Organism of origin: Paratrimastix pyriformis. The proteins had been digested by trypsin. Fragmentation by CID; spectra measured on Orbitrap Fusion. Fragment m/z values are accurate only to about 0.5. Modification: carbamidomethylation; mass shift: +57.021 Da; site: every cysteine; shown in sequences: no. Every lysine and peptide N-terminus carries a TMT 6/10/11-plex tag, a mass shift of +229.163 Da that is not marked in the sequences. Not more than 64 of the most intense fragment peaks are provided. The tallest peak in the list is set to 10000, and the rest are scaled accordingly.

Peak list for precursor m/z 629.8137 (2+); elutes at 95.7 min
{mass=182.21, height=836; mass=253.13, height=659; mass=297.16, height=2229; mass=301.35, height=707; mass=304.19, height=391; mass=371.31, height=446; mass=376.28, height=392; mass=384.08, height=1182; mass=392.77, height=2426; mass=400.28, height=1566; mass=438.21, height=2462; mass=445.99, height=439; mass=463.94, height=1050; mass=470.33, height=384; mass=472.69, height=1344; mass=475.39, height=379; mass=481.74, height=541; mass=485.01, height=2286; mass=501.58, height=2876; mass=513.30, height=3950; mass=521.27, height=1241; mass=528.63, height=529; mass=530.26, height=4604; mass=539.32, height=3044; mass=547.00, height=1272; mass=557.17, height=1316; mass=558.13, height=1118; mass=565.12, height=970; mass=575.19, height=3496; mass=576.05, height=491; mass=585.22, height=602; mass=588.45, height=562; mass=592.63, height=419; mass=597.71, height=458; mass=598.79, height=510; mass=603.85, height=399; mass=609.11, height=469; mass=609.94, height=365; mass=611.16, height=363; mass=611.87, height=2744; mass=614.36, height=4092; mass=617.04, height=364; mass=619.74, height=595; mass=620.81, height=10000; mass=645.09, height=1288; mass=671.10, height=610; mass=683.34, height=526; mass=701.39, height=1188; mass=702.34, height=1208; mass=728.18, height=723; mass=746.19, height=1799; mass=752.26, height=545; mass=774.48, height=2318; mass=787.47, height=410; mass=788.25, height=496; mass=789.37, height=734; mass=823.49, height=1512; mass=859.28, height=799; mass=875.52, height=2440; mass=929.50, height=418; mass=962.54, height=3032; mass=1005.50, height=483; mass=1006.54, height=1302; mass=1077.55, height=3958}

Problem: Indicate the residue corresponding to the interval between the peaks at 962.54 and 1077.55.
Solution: The gap is 115.01, which matches aspartate (D), residue mass 115.03.

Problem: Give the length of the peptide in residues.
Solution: Residue count: 9.

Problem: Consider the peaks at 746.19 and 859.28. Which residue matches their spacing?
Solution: It works out to 113.09, which fits leucine or isoleucine (L/I) (residue mass 113.08).

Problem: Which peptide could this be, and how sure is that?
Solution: AVLTCTSDY (confidence 99%)

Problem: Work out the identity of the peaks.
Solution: parent-H2O++ = 620.81, b4+ = 614.36, b8+ = 1077.55, b3+ = 513.30, b7+ = 962.54, b6+ = 875.52, b5+ = 774.48, y2+ = 297.16, y6+ = 746.19, b2+ = 400.28, y5+ = 645.09, y3+ = 384.08, y1+ = 182.21, y7+ = 859.28, y6-H2O+ = 728.18, b1+ = 301.35

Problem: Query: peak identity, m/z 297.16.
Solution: The ion y2+ gives the peak at m/z 297.16; it corresponds to the last 2 residues (DY), charge 1+.

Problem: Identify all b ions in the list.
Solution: b1, b2, b3, b4, b5, b6, b7 and b8.

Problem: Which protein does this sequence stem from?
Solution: peptidylprolyl isomerase (PAPYR_5019, A0ABQ8UNS6), residues 521 to 529.